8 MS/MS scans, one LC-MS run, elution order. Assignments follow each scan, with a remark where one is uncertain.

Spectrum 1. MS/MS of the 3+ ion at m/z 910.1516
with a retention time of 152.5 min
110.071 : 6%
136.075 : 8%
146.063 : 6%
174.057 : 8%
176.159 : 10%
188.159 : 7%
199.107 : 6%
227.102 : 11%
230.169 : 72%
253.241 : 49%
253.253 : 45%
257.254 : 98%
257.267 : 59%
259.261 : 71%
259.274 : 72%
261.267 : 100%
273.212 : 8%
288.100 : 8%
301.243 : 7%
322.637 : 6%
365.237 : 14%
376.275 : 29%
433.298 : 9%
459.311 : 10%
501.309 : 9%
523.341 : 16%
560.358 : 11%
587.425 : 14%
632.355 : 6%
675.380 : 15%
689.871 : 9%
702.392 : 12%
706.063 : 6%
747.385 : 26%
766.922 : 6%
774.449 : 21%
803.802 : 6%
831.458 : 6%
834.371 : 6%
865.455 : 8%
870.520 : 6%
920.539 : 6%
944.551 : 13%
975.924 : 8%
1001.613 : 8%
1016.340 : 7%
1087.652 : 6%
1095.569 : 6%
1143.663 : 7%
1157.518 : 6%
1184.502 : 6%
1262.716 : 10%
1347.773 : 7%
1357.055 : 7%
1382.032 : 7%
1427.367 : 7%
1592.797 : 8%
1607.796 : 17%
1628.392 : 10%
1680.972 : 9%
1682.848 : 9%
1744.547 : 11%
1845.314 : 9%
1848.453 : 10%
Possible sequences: {"[TMT6plex]-K[TMT6plex]IWDFDDDNIGIVDTM[Oxidation]K[TMT6plex]": 0.90}
Assigned peaks: cleaved tag = 230.169, y1 = 376.275, y2-CH4SO = 459.311, b4^2 = 501.309, y3-CH4SO = 560.358, b1 = 587.425, b6^2 = 632.355, y4-CH4SO = 675.380, b7^2 = 689.871, b8^2 = 747.385, y5-CH4SO = 774.449, y7-CH4SO = 944.551, b4 = 1001.613, b9 = 1607.796

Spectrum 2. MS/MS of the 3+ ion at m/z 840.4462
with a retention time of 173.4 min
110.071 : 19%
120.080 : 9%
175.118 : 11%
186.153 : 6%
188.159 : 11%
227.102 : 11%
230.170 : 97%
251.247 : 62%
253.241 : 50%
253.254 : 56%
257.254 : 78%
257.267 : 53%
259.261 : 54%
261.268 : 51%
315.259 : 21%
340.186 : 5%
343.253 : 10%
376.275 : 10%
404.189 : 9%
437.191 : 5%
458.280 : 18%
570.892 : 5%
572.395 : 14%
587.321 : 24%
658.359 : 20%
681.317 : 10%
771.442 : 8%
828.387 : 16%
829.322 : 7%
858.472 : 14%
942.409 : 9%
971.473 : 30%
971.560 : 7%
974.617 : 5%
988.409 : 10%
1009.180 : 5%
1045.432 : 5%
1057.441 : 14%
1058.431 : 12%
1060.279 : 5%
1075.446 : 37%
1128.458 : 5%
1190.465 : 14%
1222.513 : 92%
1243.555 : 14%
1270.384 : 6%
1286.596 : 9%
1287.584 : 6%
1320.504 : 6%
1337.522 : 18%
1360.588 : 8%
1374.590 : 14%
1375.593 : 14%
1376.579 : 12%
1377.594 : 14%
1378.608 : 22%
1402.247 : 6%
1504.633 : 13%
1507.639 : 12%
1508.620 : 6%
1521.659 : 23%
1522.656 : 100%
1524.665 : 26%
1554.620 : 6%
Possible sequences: {"[TMT6plex]-IEDAISLVNNIHPELLDNDR": 0.90}
Assigned peaks: H immonium = 110.071, y1 = 175.118, cleaved tag = 230.170, a1 = 315.259, b1 = 343.253, y3 = 404.189, b3 = 587.321, b4 = 658.359, b5 = 771.442, b6 = 858.472, y8 = 971.473, b7 = 971.560

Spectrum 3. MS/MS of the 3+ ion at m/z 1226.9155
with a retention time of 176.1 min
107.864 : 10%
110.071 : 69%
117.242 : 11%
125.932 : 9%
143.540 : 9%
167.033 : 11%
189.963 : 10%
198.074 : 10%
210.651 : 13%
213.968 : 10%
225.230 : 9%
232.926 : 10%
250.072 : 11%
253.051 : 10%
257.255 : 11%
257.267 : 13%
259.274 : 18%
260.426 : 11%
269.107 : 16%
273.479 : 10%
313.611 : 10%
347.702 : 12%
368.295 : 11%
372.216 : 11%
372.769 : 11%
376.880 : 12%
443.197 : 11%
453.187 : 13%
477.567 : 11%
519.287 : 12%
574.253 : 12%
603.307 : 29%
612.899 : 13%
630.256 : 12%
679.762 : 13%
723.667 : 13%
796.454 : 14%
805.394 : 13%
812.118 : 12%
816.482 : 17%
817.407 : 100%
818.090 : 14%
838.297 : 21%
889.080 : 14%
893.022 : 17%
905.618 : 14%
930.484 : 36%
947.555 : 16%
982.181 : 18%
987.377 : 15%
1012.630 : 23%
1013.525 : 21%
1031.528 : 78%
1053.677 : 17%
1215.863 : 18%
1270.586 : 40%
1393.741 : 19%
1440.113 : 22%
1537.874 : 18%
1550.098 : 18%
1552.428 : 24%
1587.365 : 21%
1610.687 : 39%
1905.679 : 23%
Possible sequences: {"[TMT6plex]-GGVC[Carbamidomethyl]VDLTHMNEILSVNPEDFDC[Carbamidomethyl]TVQSGVTR": 0.60}
Assigned peaks: H immonium = 110.071, y5 = 519.287, b4 = 603.307, b6 = 817.407, b7 = 930.484, b8-H2O = 1013.525, b8 = 1031.528, b21-NH3^2 = 1270.586, y14 = 1610.687

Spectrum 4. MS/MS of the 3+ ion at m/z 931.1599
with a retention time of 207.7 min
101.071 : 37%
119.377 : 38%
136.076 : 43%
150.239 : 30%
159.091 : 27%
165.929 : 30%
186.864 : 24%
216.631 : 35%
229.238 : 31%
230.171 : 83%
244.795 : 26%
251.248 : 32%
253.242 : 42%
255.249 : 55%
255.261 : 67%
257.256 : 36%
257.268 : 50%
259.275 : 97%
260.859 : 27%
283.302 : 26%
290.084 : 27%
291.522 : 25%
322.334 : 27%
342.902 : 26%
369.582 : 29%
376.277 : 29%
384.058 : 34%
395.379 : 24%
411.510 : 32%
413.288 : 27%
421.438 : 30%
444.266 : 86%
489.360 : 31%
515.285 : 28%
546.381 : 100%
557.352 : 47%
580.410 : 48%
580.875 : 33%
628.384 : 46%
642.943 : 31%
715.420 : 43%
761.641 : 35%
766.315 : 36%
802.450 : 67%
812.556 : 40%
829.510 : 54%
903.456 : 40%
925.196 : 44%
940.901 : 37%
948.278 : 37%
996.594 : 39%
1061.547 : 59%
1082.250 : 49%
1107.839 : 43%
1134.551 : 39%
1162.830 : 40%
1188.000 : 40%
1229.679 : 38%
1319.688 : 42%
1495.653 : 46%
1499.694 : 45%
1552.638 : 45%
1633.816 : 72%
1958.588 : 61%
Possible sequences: {"[TMT6plex]-DVIASSMQQILDESTDPWGIK[TMT6plex]": 0.99}
Assigned peaks: Q immonium = 101.071, W immonium = 159.091, cleaved tag = 230.171, y1 = 376.277, b2 = 444.266, y2 = 489.360, y3 = 546.381, b3 = 557.352, b4 = 628.384, b5 = 715.420, b6 = 802.450, y5 = 829.510, b8 = 1061.547

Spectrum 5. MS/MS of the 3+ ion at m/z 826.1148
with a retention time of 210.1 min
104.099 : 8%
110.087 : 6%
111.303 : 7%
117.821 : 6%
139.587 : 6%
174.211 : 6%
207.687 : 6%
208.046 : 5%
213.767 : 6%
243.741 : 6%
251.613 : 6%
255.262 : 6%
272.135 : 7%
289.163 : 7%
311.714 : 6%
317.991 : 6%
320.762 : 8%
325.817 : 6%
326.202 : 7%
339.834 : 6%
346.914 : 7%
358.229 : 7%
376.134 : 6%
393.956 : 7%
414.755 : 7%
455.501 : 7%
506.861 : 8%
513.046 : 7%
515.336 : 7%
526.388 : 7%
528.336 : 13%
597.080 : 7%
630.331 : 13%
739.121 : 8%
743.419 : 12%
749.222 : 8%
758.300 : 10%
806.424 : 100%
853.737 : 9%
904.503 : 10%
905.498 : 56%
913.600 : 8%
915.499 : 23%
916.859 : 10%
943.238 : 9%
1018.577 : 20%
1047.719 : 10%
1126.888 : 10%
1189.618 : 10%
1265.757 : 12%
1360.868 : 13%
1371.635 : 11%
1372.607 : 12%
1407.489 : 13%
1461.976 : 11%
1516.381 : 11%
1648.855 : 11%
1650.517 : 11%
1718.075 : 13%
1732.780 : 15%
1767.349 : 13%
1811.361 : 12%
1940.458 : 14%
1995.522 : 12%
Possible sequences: {"[TMT6plex]-QIGYDVLAEETITALLNNNR": 0.90}
Assigned peaks: y2-NH3 = 272.135, y2 = 289.163, b1 = 358.229, b3 = 528.336, y5 = 630.331, y6 = 743.419, b5 = 806.424, b6 = 905.498, y8 = 915.499, b7 = 1018.577

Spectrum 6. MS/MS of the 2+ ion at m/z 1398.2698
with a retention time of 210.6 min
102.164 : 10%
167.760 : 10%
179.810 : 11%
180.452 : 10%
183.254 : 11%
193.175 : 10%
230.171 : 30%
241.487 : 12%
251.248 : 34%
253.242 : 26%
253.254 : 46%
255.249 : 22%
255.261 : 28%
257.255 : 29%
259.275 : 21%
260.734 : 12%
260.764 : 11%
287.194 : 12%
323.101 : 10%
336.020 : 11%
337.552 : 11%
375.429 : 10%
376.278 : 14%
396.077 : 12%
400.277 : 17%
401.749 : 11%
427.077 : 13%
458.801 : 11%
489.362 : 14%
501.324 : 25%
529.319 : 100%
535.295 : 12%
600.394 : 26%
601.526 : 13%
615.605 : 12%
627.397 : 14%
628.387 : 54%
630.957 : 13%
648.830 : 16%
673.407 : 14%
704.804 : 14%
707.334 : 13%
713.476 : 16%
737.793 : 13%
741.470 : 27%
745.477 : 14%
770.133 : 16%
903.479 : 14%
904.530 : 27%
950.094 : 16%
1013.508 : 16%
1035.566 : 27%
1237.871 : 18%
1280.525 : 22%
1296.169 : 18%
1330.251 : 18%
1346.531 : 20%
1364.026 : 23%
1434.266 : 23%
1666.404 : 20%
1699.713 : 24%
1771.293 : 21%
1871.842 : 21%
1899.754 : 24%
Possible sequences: {"[TMT6plex]-GLEVIYMIDPIDEYAVQQLK[TMT6plex]": 0.99}
Assigned peaks: cleaved tag = 230.171, b1 = 287.194, y1 = 376.278, b2 = 400.277, y2 = 489.362, a3 = 501.324, b3 = 529.319, y3-NH3 = 600.394, b4 = 628.387, a5 = 713.476, b5 = 741.470, y4 = 745.477, b6 = 904.530, b7 = 1035.566

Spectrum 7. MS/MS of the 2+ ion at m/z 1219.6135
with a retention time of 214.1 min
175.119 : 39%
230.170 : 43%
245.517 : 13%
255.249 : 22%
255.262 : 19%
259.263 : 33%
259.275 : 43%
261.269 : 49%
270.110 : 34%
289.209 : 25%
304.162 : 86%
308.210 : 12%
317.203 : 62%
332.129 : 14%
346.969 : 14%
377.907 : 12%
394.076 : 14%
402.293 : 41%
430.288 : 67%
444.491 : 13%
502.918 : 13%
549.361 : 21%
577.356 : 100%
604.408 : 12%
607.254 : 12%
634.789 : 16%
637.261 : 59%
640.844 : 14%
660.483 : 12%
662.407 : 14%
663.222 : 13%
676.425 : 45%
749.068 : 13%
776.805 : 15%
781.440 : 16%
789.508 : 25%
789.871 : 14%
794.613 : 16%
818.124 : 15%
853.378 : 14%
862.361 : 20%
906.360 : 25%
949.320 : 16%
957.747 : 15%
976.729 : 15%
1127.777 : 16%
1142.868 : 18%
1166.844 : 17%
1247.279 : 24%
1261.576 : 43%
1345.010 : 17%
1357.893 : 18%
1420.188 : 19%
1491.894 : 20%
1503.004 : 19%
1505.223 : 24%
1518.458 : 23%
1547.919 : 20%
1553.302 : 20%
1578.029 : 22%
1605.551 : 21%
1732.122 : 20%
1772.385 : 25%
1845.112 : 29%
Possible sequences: {"[TMT6plex]-SIFVLC[Carbamidomethyl]LDELLPGDMSDER": 0.65, "[TMT6plex]-SIFVLC[Carbamidomethyl]LDEILPGDMSDER": 0.35}
The I/L forms fit the peaks equally well.
Assigned peaks (first sequence): y1 = 175.119, cleaved tag = 230.170, int PGD = 270.110, a1 = 289.209, y2 = 304.162, b1 = 317.203, a2 = 402.293, b2 = 430.288, a3 = 549.361, b3 = 577.356, y5 = 637.261, b4 = 676.425, b5 = 789.508, y8 = 906.360, y11 = 1261.576

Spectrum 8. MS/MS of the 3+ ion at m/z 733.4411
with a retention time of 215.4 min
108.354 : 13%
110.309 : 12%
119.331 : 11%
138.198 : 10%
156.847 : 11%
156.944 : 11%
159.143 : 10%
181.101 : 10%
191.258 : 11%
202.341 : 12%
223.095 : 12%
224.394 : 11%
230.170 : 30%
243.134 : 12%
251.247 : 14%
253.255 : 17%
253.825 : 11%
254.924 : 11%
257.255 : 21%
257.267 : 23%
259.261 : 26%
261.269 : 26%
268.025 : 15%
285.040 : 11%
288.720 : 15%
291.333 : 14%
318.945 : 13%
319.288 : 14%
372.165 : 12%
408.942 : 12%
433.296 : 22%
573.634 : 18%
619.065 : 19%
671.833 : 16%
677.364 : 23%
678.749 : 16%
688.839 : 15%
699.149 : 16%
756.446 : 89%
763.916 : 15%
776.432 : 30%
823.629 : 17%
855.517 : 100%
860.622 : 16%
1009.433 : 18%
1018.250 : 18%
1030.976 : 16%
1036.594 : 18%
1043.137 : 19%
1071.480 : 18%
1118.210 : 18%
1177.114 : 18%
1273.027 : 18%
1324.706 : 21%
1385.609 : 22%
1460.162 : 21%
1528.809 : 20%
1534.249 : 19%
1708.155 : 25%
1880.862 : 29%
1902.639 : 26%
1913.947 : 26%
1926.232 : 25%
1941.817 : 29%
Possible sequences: {"[TMT6plex]-VQLGEVIELVLVDEGK[TMT6plex]": 0.90}
Assigned peaks: cleaved tag = 230.170, y2 = 433.296, y4 = 677.364, b5 = 756.446, y5 = 776.432, b6 = 855.517

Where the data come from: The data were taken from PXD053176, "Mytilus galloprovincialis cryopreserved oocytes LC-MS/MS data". organism=Mytilus galloprovincialis. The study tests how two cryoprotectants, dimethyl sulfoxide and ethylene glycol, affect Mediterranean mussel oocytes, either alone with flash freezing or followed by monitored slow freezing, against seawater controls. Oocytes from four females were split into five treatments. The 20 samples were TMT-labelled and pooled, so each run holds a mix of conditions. The sample: material: oocytes; multiplexed conditions: seawater control, DMSO 1.5 M, ethylene glycol 1.5 M, each cryoprotectant with flash freezing or monitored slow freezing; fraction: 5. Cleaved with trypsin. Tandem mass spectra were obtained on LTQ Orbitrap Elite.